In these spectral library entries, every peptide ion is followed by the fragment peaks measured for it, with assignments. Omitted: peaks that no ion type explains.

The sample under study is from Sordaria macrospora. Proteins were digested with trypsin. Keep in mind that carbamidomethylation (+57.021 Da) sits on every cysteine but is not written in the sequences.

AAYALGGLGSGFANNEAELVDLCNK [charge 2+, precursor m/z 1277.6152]
235.107 <7> = AY internal,
261.155 <16> = y2,
306.145 <45> = b3,
349.188 <13> = a4,
377.181 <40> = b4,
404.159 <7> = y3-NH3,
419.228 <5> = AYAL internal,
421.187 <41> = y3,
462.269 <9> = a5,
490.265 <8> = b5,
534.272 <37> = y4,
547.289 <5> = b6,
576.313 <10> = a7,
604.310 <28> = b7,
649.295 <100> = y5,
689.395 <9> = a8,
699.380 <4> = b8-H2O,
717.389 <12> = b8,
748.363 <44> = y6,
843.432 <5> = b10-H2O,
861.452 <51> = b10,
990.488 <24> = y8,
1061.528 <34> = y9,
1190.565 <20> = y10,
1269.091 <6> = precursor-NH3++,
1304.609 <23> = y11,
1418.651 <36> = y12,
1489.694 <22> = y13,
1490.685 <26> = y13 isotope,
1693.778 <27> = b18,
1820.797 <6> = y17-NH3,
1837.834 <60> = y17,
2007.924 <18> = y19,
2064.956 <36> = y20,
2178.022 <7> = y21
How sure: very strong

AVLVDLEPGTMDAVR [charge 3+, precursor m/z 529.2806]
143.118 <46> = a2,
171.113 <38> = b2,
175.119 <16> = y1,
284.197 <21> = b3,
328.187 <34> = LVD internal,
345.226 <25> = y3,
358.158 <12> = DLE internal,
414.706 <9> = y8-H2O++,
423.714 <14> = y8++,
460.246 <26> = y4,
479.229 <7> = y9-H2O++,
498.292 <9> = b5,
591.290 <24> = y5,
692.344 <17> = y6,
731.358 <13> = y7-H2O,
749.361 <50> = y7,
828.403 <62> = y8-H2O,
846.409 <100> = y8
How sure: very strong